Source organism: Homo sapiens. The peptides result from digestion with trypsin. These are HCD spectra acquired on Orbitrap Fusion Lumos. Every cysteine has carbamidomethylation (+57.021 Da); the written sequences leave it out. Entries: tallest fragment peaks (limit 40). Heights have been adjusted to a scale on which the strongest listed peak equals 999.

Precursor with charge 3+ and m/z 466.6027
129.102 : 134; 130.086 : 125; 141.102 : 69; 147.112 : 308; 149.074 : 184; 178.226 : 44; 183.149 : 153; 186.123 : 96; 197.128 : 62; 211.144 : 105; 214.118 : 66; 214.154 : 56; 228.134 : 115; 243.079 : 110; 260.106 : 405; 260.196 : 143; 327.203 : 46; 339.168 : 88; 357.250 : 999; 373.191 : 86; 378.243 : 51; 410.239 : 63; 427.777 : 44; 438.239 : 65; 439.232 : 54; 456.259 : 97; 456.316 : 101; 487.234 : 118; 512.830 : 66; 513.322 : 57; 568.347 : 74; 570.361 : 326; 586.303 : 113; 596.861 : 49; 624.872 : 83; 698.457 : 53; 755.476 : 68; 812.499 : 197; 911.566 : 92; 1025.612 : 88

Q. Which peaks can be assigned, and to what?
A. y1-H2O 129.10, y1-NH3 130.09, y1 147.11, int PL-CO 183.15, int NV-CO 186.12, int VP 197.13, int PL 211.14, int NV 214.12, int LN 228.13, b2-NH3 243.08, b2 260.11, y2 260.20, int LNV 327.20, y3 357.25, b3 373.19, int NVK[GG] 456.26, y4 456.32, b4 487.23, y5 570.36, b5 586.30, y6 812.50, y7 911.57, y8 1025.61

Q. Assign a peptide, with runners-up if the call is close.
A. MQLNVK[GG]NVPLK
Estimated confidence: firm

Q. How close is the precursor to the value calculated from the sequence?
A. The theoretical m/z is 466.6026, which gives an error of +0.2 ppm.